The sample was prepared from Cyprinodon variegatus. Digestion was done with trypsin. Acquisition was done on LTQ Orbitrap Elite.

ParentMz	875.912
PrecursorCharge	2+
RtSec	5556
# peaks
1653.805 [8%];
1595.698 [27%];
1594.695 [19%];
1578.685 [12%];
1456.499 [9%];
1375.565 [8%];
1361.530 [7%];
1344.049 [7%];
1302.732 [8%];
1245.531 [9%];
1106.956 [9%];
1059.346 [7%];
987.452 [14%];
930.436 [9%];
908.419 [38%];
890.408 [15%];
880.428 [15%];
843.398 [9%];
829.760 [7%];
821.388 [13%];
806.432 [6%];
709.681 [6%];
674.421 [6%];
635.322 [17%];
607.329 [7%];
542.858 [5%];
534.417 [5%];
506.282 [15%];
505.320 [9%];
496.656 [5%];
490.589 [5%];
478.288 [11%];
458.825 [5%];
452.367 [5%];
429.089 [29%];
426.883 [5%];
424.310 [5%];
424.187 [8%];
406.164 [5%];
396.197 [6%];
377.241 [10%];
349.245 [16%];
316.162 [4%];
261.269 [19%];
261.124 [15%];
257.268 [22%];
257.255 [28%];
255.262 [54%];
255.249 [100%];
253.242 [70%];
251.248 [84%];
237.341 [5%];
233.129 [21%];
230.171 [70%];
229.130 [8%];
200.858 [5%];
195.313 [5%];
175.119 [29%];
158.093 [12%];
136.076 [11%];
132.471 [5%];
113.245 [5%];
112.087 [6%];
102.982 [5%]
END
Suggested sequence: [+229.1629]-FEEEGSPYYSSAR
How sure: 0.99
Mods: a TMT 6/10/11-plex tag on the N-terminus | Molecular formula: C75[13C]4H112N17[15N]O27 | Calculated monoisotopic mass: 1749.8049 Da | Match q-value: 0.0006 | Taxon: Cyprinodon variegatus | Measured neutral mass: 1749.809 Da | Order not fixed by the main ion series: P7-A12
Peak labels: 175.119 y1 +R, 843.398 y7, 930.436 y8 +S, 987.452 y9 +G, 1245.531 y11 +EE, 377.241 b1 +[+229.1629]-F, 506.282 b2 +E, 635.322 b3 +E, 821.388 b5 +EG, 908.419 b6 +S, 158.093 y1-NH3, 229.130 y2-NH3, 316.162 y3-NH3, 890.408 b6-H2O, 349.245 a1, 478.288 a2, 607.329 a3, 880.428 a6, 424.187 PYY internal, 112.087 R-NH3 immonium, 136.076 Y immonium, 230.171 cleaved tag